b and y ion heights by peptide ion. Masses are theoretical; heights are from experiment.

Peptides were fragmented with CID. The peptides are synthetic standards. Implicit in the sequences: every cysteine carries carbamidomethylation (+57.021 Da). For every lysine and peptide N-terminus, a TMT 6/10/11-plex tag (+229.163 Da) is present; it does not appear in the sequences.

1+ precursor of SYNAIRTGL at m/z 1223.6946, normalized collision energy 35
446.272 5 y4
480.266 13 b2
559.356 6 y5
594.308 56 b3
630.393 13 y6
665.346 96 b4
744.436 9 y7
778.430 100 b5
907.500 17 y8
934.531 64 b6
1035.578 14 b7
1092.600 26 b8

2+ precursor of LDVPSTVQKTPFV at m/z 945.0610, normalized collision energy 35
343.254 10 b1
362.207 1 y3
458.281 100 b2
463.255 1 y4
557.350 50 b3
618.363 2 y9^2
654.402 4 b4
666.890 2 y10^2
713.937 88 b9^2
716.424 13 y11^2
741.434 13 b5
764.461 93 b10^2
773.938 12 y12^2
812.987 15 b11^2
820.513 18 y5
842.482 19 b6
886.522 88 b12^2
1047.640 7 y7
1069.609 14 b8
1148.688 8 y8
1235.720 6 y9
1332.772 80 y10
1426.867 5 b9
1431.841 31 y11
1527.915 4 b10
1546.868 10 y12

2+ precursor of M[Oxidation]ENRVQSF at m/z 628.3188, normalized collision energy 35
253.118 14 y2
318.677 1 y5^2
375.698 2 y6^2
377.206 7 b1
381.177 5 y3
388.700 14 b4^2
438.234 4 b5^2
480.245 4 y4
502.263 34 b6^2
506.248 40 b2
545.779 35 b7^2
620.291 20 b3
636.346 6 y5
750.389 100 y6
776.392 6 b4
875.461 4 b5
879.432 18 y7
1003.519 5 b6

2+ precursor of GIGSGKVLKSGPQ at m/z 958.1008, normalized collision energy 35
287.192 4 b1
400.276 9 b2
457.297 5 b3
479.300 3 y7^2
529.342 4 b7^2
544.329 6 b4
585.884 8 b8^2
601.351 3 b5
657.929 3 y8^2
686.440 8 y9^2
729.956 9 y10^2
745.441 34 y5
758.467 22 y11^2
764.513 82 b9^2
808.029 79 b10^2
815.009 14 y12^2
836.540 100 b11^2
858.525 28 y6
885.066 23 b12^2
958.609 8 b6
1057.677 32 b7
1170.761 32 b8
1314.851 3 y8
1371.872 13 y9
1458.904 8 y10
1515.926 18 y11
1528.019 4 b9
1615.051 2 b10
1629.010 3 y12
1672.073 3 b11

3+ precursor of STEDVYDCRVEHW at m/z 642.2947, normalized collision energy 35
205.097 3 y1
317.202 1 b1
342.156 10 y2
443.703 20 y6^2
471.199 1 y3
501.217 2 y7^2
547.292 4 b3
570.267 1 y4
582.748 5 y8^2
632.282 7 y9^2
662.319 38 b4
678.309 6 b9^2
689.796 1 y10^2
727.843 7 b10^2
761.388 13 b5
792.364 100 b11^2
860.894 87 b12^2
886.399 3 y6
924.451 2 b6
1001.426 4 y7
1039.478 26 b7
1164.489 2 y8

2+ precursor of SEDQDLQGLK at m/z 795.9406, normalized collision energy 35
317.202 6 b1
376.276 25 y1
446.245 13 b2
489.360 11 y2
546.381 33 y3
561.272 100 b3
637.843 1 y9^2
674.440 14 y4
689.330 10 b4
804.357 57 b5
902.551 12 y6
917.441 16 b6
1030.609 56 y7
1045.500 22 b7
1102.521 9 b8
1145.636 15 y8
1215.605 23 b9
1274.679 6 y9

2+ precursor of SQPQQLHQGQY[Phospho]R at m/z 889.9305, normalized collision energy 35
317.202 14 b1
418.149 9 y2
445.261 79 b2
491.219 1 y7^2
524.790 3 b7^2
542.314 2 b3
546.207 6 y3
555.248 9 y8^2
588.820 4 b8^2
603.229 63 y4
617.331 33 b9^2
619.277 2 y9^2
667.804 16 y10^2
670.372 26 b4
681.360 7 b10^2
731.287 4 y5
798.431 51 b5
802.875 13 b11^2
868.346 65 y6
911.515 52 b6
981.430 27 y7
1048.574 58 b7
1109.489 3 y8
1176.632 55 b8
1233.654 5 b9
1237.547 30 y9
1334.600 100 y10
1361.712 9 b10
1604.742 9 b11

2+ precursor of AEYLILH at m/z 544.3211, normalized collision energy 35
156.077 12 y1
269.161 19 y2
301.207 1 b1
382.245 3 y3
430.250 3 b2
495.329 1 y4
593.313 4 b3
658.392 2 y5
706.397 25 b4
819.481 69 b5
932.565 100 b6

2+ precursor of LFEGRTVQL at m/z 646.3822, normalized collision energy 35
260.160 3 y2
343.254 27 b1
359.229 8 y3
401.725 5 y7^2
416.748 15 b5^2
460.277 2 y4
467.271 10 b6^2
490.323 11 b2
516.806 13 b7^2
580.835 100 b8^2
616.378 3 y5
619.365 44 b3
673.399 44 y6
676.387 3 b4
802.442 10 y7
933.536 2 b6
949.510 42 y8
1032.604 5 b7